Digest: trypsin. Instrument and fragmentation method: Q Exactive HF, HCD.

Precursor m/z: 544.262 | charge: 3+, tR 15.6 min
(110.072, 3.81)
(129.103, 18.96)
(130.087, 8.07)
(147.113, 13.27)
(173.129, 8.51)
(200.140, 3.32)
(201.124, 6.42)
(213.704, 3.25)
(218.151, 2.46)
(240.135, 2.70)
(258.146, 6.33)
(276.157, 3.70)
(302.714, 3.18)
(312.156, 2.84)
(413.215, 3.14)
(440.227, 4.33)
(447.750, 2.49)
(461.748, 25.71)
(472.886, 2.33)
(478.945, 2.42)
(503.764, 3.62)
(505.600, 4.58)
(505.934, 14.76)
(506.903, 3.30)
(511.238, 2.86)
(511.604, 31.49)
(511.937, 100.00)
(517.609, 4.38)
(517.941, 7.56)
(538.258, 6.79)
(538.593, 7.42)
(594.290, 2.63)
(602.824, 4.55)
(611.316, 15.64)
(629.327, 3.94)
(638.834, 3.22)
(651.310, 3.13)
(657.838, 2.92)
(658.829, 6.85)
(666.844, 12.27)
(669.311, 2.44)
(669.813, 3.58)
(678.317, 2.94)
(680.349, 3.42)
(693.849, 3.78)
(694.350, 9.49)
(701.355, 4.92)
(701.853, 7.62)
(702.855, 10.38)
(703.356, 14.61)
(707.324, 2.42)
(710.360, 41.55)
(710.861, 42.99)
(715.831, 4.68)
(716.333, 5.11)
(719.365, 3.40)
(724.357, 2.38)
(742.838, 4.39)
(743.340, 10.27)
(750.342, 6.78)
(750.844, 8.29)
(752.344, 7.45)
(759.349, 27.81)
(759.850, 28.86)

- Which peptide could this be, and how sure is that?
  ISENPRRS[Phospho]PTHEK, probability 99%

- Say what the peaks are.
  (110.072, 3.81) immonium H
(129.103, 18.96) y1-H2O
(130.087, 8.07) y1-NH3
(147.113, 13.27) y1
(173.129, 8.51) a2
(200.140, 3.32) unknown
(201.124, 6.42) b2
(213.704, 3.25) unknown
(218.151, 2.46) unknown
(240.135, 2.70) unknown
(258.146, 6.33) y2-H2O
(276.157, 3.70) y2
(302.714, 3.18) unknown
(312.156, 2.84) b3-H2O
(413.215, 3.14) y3
(440.227, 4.33) unknown
(447.750, 2.49) unknown
(461.748, 25.71) b8-H3PO4++
(472.886, 2.33) unknown
(478.945, 2.42) unknown
(503.764, 3.62) unknown
(505.600, 4.58) unknown
(505.934, 14.76) unknown
(506.903, 3.30) unknown
(511.238, 2.86) unknown
(511.604, 31.49) parent-H3PO4+++
(511.937, 100.00) unknown
(517.609, 4.38) unknown
(517.941, 7.56) unknown
(538.258, 6.79) parent-H2O+++
(538.593, 7.42) parent-NH3+++
(594.290, 2.63) y9++
(602.824, 4.55) unknown
(611.316, 15.64) y5
(629.327, 3.94) b11-H3PO4++
(638.834, 3.22) unknown
(651.310, 3.13) y10++
(657.838, 2.92) unknown
(658.829, 6.85) unknown
(666.844, 12.27) y11-H3PO4++
(669.311, 2.44) b11-H2O++
(669.813, 3.58) b11-H2O++ 13C
(678.317, 2.94) b11++
(680.349, 3.42) unknown
(693.849, 3.78) b12-H3PO4++
(694.350, 9.49) unknown
(701.355, 4.92) unknown
(701.853, 7.62) unknown
(702.855, 10.38) unknown
(703.356, 14.61) unknown
(707.324, 2.42) y11-NH3++
(710.360, 41.55) y12-H3PO4++
(710.861, 42.99) y12-H3PO4++ 13C
(715.831, 4.68) y11++
(716.333, 5.11) y11++ 13C
(719.365, 3.40) unknown
(724.357, 2.38) unknown
(742.838, 4.39) b12++
(743.340, 10.27) unknown
(750.342, 6.78) y12-H2O++
(750.844, 8.29) y12-H2O++ 13C
(752.344, 7.45) unknown
(759.349, 27.81) y12++
(759.850, 28.86) y12++ 13C